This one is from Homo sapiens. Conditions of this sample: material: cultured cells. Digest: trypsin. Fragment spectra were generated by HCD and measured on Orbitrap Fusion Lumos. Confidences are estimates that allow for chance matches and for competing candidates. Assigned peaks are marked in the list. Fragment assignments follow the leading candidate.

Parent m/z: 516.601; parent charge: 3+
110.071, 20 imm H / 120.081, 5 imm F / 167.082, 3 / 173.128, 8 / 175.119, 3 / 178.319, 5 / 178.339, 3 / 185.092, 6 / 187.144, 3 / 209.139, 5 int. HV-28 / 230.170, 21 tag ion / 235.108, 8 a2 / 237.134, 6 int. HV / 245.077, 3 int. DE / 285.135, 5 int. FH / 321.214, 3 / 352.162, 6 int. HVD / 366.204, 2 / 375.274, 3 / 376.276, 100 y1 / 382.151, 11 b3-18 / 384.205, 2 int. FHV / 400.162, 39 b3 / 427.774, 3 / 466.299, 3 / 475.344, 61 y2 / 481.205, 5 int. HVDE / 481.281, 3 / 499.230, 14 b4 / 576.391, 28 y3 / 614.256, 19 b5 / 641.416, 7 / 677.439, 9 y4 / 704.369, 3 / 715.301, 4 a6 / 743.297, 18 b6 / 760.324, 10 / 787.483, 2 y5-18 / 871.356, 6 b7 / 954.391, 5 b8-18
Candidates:
- DFHVDEQTTVK(tmt) (0.99)
Formula: C65[13C]4H107N16[15N]O23
Calculated mass: 1546.7830 Da
Source protein: Alpha-1-antiproteinase (SERPINA1, P34955)
Residues: 229-239
Protein's organism: Bos taurus